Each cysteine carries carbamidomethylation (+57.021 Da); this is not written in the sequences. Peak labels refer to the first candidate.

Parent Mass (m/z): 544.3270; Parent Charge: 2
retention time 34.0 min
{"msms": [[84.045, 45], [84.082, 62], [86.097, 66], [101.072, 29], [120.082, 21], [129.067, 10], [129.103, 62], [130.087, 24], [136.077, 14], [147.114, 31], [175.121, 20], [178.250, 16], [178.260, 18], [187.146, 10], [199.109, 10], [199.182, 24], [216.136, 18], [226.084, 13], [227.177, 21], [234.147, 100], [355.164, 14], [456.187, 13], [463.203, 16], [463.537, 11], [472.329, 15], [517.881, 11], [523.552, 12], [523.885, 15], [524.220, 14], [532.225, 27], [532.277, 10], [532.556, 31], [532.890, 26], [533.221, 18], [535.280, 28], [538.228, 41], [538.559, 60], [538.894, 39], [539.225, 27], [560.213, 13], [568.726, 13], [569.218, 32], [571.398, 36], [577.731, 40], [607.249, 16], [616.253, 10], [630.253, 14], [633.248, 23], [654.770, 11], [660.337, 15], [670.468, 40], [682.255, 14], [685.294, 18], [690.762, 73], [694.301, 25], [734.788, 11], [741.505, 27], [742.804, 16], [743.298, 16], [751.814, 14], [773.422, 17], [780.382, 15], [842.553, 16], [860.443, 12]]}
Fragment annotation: immonium L/I = 86.097, y1 = 175.121, y4 = 472.329, y5 = 571.398, y6 = 670.468, y7 = 741.505, y8 = 842.553
Best match: SGTTAVVALIR, probability 0.90
Mods: none
Elemental formula: C47H86N14O15
Error: -0.2 ppm
Intensity explained: 14%
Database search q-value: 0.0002
Protein: Protein phosphatase 1G (PPM1G, O15355)
Protein positions: 327-337
Protein's organism: Homo sapiens

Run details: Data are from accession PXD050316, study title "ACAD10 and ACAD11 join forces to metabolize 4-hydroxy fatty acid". Organism: Homo sapiens. The study examines how ACAD10 and ACAD11 metabolize 4-hydroxy fatty acids and how ACAD10 is internally cleaved during maturation. This dataset contains proteomic analysis of HA-tagged ACAD10 pulled down from HepG2 cells, used to map the internal cleavage site of ACAD10 by searching with trypsin or GluC (semi-specific) digestion settings. Recorded for this sample: material: cell lysate affinity pull-down; extract: anti-HA pull-down. Digestion of the proteins employed trypsin. Instrument = Orbitrap Fusion Lumos; fragmentation = HCD.